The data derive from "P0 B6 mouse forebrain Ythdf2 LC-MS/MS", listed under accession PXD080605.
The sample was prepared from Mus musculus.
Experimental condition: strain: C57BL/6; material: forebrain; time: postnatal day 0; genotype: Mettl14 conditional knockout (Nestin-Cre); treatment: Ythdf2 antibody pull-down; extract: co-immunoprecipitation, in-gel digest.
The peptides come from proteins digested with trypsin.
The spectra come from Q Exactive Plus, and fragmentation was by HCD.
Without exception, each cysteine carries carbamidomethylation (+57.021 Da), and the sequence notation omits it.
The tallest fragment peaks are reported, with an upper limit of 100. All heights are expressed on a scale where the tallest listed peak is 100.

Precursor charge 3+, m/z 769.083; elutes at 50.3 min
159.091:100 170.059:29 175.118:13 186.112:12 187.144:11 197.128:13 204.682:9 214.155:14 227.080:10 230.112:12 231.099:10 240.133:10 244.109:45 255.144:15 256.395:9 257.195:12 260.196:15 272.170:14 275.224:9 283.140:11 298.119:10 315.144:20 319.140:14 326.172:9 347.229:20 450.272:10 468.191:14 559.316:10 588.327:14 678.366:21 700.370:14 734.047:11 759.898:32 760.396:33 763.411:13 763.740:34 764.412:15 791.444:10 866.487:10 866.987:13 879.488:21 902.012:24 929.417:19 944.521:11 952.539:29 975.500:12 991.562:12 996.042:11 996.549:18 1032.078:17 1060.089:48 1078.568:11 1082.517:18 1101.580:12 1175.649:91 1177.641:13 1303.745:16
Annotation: 260.196 = y2 +LK | 347.229 = y3 +S | 678.366 = y6 +TTE | 791.444 = y7 +I | 991.562 = y9 +IS | 1175.649 = y11 +PS | 588.327 = y11²⁺ | 1303.745 = y12 +K | 866.487 = y16²⁺ | 902.012 = y17²⁺ +A | 952.539 = y18²⁺ +T | 996.042 = y19²⁺ +S | 1060.089 = y21²⁺ +GA | 244.109 = b2 +WG | 315.144 = b3 +A | 763.411 = precursor-NH3³⁺ | 230.112 = int. TQ | 231.099 = int. TE | 257.195 = int. KK | 159.091 = imm(W) | 763.740 = precursor-NH3³⁺ 13C | 866.987 = y16²⁺ 13C | 996.549 = y19²⁺ 13C
Candidates, best first: {"WGASTAATQKKPSISITTESLK": 0.99}
Mods: none
Chemical formula: C101H169N27O34
Bonds covered: 13 of 21
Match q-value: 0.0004
Taxon: Mus musculus